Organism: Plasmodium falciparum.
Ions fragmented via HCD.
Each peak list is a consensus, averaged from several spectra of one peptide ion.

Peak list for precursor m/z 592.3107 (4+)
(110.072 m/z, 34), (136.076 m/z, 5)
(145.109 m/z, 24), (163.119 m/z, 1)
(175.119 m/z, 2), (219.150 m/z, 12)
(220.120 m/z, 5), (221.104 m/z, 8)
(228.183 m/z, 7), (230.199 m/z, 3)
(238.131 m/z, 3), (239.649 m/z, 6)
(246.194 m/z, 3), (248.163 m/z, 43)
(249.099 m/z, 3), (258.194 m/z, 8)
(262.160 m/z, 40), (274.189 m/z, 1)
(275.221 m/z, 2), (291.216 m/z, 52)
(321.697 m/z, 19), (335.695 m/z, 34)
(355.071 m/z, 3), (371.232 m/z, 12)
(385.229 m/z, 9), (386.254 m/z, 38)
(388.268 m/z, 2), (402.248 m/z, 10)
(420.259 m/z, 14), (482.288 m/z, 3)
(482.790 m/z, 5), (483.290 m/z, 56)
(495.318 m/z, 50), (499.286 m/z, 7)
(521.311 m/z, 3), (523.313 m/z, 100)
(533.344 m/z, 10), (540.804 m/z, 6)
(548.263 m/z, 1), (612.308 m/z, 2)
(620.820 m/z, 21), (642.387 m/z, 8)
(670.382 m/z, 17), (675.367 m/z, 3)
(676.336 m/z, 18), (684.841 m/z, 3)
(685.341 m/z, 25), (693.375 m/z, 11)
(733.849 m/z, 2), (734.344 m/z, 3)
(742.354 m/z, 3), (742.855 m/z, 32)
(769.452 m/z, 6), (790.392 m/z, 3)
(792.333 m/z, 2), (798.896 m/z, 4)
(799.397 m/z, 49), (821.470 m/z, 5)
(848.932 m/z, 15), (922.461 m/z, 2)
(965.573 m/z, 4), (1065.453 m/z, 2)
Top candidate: [+144.1021]-IQHFVLDEC[+57.0215]DK[+144.1021]C[+57.0215]LEK[+144.1021] [99%]
Modifications: an iTRAQ 4-plex tag on the N-terminus, carbamidomethylation on C9, an iTRAQ 4-plex tag on K11, carbamidomethylation on C12 and an iTRAQ 4-plex tag on K15
Chemical formula: C95[13C]9H168N25[15N]3O30S2
Matched intensity: 79%
Backbone bonds with an ion: 14 of 14
Order not fixed by the main ion series: none
Ions assigned:
(110.072 m/z, 34) = imm(H), (136.076 m/z, 5) = none
(145.109 m/z, 24) = tag ion, (163.119 m/z, 1) = none
(175.119 m/z, 2) = none, (219.150 m/z, 12) = none
(220.120 m/z, 5) = none, (221.104 m/z, 8) = none
(228.183 m/z, 7) = none, (230.199 m/z, 3) = a1
(238.131 m/z, 3) = none, (239.649 m/z, 6) = none
(246.194 m/z, 3) = none, (248.163 m/z, 43) = none
(249.099 m/z, 3) = none, (258.194 m/z, 8) = b1
(262.160 m/z, 40) = b3^2, (274.189 m/z, 1) = y1-NH3
(275.221 m/z, 2) = none, (291.216 m/z, 52) = y1
(321.697 m/z, 19) = none, (335.695 m/z, 34) = b4^2
(355.071 m/z, 3) = none, (371.232 m/z, 12) = none
(385.229 m/z, 9) = b5^2, (386.254 m/z, 38) = b2
(388.268 m/z, 2) = none, (402.248 m/z, 10) = y2-H2O
(420.259 m/z, 14) = y2, (482.288 m/z, 3) = none
(482.790 m/z, 5) = none, (483.290 m/z, 56) = y5^2
(495.318 m/z, 50) = a3, (499.286 m/z, 7) = b7^2
(521.311 m/z, 3) = none, (523.313 m/z, 100) = b3
(533.344 m/z, 10) = y3, (540.804 m/z, 6) = y6^2
(548.263 m/z, 1) = internal C[+57.0215]DK[+144.1021], (612.308 m/z, 2) = y7-NH3^2
(620.820 m/z, 21) = y7^2, (642.387 m/z, 8) = a4
(670.382 m/z, 17) = b4, (675.367 m/z, 3) = y4-H2O
(676.336 m/z, 18) = none, (684.841 m/z, 3) = none
(685.341 m/z, 25) = y8^2, (693.375 m/z, 11) = y4
(733.849 m/z, 2) = y9-H2O^2, (734.344 m/z, 3) = y9-NH3^2
(742.354 m/z, 3) = none, (742.855 m/z, 32) = y9^2
(769.452 m/z, 6) = b5, (790.392 m/z, 3) = y10-H2O^2
(792.333 m/z, 2) = none, (798.896 m/z, 4) = none
(799.397 m/z, 49) = y10^2, (821.470 m/z, 5) = none
(848.932 m/z, 15) = y11^2, (922.461 m/z, 2) = y12^2
(965.573 m/z, 4) = y5, (1065.453 m/z, 2) = none